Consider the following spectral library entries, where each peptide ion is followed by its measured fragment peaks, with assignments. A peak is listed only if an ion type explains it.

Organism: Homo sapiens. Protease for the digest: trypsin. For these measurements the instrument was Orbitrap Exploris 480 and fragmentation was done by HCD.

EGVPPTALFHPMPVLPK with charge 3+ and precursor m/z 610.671
<pre>
515.626 = 100 <y14+++>
772.935 = 60 <y14++>
244.165 = 49 <y2+>
724.409 = 38 <y13++>
120.080 = 31 <imm(F)>
187.071 = 30 <b2+>
781.460 = 23 <y7+>
391.235 = 14 <y7++>
110.071 = 12 <imm(H)>
129.102 = 11 <y1-H2O+>
553.367 = 11 <y5+>
627.350 = 9 <int(PPTALF)>
226.155 = 9 <y2-H2O+>
169.060 = 7 <b2-H2O+>
197.128 = 7 <int(VP)>
286.140 = 7 <b3+>
147.112 = 7 <y1+>
675.875 = 6 <y12++>
667.359 = 5 <y12-NH3++>
310.214 = 5 <int(PVL)>
918.508 = 5 <y8+>
268.129 = 4 <b3-H2O+>
357.251 = 4 <y3+>
258.146 = 4 <a3+>
538.307 = 4 <int(PMPVL)>
169.133 = 3 <int(VP-CO)>
</pre>
Posterior probability: 99%